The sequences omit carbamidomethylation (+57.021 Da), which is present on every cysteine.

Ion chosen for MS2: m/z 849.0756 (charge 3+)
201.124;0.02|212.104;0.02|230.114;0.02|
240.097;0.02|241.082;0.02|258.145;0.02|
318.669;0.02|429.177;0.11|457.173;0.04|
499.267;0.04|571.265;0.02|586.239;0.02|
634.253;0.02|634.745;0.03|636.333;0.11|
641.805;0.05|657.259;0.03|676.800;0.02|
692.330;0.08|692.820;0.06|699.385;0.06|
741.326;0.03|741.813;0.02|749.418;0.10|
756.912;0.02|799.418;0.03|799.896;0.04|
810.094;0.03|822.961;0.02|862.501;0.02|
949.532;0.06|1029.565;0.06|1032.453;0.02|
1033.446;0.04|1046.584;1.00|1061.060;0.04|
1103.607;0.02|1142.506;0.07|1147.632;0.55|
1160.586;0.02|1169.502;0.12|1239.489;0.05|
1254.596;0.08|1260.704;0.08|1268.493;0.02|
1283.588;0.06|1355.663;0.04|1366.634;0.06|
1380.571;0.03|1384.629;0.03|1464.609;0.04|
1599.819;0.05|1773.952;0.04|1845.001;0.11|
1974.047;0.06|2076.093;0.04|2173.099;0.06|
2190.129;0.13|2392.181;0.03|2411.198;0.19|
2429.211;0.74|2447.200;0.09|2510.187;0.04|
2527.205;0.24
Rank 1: QES[+79.9663]FEAEK[+4.0251]DHITPSLLHNGFR[+6.0201] - high
Theoretical neutral mass: 2544.2044 Da; Precursor error: +0.2 ppm; Matched intensity: 50%; Backbone bonds with an ion: 15 of 20; Organism: Homo sapiens
Ion assignments:
499.267: y4
636.333: y5
318.669: y5 2+
749.418: y6
862.501: y7
949.532: y8
1046.584: y9
1147.632: y10
1260.704: y11
699.385: y12 2+
756.912: y13 2+
822.961: y14 2+
1773.952: y15
1845.001: y16
1974.047: y17
1061.060: y18 2+
1029.565: y9-NH3
2190.129: y19-H3PO4
240.097: b2-H2O
241.082: b2-NH3
1268.493: b10-NH3
634.253: b10-H2O 2+
634.745: b10-NH3 2+
1380.571: b11-H2O
741.326: b12-H2O 2+
741.813: b12-NH3 2+
230.114: a2
201.124: internal SL

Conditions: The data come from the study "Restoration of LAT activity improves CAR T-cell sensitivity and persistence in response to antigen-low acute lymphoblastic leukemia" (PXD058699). Sample source (organism): Homo sapiens. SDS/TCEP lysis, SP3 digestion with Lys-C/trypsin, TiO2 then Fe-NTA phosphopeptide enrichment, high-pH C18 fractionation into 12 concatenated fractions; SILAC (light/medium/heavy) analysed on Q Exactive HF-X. Enzyme used for proteolysis: trypsin. Spectra were acquired on Q Exactive HF-X. Fragments with a clear isotope pattern were recalculated as singly charged ions.